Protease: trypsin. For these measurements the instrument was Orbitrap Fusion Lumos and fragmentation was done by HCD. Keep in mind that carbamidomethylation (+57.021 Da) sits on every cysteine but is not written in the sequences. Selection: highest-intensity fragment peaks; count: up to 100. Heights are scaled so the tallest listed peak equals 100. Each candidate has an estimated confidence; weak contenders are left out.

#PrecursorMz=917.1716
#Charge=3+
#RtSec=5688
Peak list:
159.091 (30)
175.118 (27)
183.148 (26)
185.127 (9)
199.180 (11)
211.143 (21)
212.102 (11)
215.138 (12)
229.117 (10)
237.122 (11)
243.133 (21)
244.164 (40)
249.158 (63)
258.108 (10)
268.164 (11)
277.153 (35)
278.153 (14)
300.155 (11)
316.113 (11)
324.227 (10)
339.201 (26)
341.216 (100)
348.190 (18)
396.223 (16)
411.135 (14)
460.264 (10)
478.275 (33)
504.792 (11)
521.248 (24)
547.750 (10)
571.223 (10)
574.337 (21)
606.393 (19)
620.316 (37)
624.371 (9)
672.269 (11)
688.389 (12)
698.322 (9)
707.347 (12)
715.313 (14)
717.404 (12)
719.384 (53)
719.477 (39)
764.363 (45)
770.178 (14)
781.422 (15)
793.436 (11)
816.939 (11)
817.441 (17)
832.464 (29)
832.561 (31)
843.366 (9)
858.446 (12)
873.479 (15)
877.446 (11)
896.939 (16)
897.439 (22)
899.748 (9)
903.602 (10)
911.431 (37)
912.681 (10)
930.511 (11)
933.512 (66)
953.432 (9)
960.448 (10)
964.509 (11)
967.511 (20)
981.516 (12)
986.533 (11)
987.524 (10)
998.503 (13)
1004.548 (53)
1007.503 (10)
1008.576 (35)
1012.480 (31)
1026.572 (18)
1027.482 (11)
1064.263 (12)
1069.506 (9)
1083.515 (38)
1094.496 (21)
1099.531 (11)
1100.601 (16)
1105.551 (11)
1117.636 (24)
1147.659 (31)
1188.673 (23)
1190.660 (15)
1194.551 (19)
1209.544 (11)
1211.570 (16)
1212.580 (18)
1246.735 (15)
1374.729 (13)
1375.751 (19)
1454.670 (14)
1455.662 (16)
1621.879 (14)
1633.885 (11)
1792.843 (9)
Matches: no peptide assigned
Neutral mass: 2748.493 Da